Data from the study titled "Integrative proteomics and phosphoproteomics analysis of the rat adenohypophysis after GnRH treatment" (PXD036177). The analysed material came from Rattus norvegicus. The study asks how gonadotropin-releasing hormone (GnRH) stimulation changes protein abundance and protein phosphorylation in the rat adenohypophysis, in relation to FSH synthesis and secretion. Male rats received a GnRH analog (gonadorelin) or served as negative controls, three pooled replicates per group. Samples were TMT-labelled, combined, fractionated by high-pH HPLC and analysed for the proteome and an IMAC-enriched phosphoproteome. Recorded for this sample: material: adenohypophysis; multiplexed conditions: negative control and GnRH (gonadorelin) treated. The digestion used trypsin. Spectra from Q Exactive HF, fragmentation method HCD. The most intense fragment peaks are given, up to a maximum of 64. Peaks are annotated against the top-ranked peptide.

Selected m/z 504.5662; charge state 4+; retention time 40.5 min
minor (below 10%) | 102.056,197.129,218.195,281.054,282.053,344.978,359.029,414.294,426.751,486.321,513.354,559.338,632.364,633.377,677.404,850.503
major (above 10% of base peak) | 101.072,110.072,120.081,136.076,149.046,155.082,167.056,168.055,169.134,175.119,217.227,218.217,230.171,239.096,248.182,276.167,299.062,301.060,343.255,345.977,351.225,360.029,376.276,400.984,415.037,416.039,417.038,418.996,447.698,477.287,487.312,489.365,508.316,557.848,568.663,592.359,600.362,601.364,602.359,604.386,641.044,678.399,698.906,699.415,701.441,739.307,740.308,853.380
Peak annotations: 376.276 [y1]; 604.386 [y3]; 701.441 [y4]; 351.225 [y4++]; 508.316 [b5++]; 557.848 [b6++]; 601.364 [b7++]; 487.312 [y2-H2O]; 592.359 [b7-H2O++]; 102.056 [immonium E]; 230.171 [whole tag]
Proposed sequence: [TMT6plex]-GK[TMT6plex]IEEVSLPVEK[TMT6plex]
Estimated confidence: high, 99%
Chemical formula: C83[13C]12H162N17[15N]3O26 | Calculated monoisotopic mass: 2014.2283 Da | Cleavages seen: 6 of 11 | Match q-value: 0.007 | Precursor neutral mass: 2014.236 Da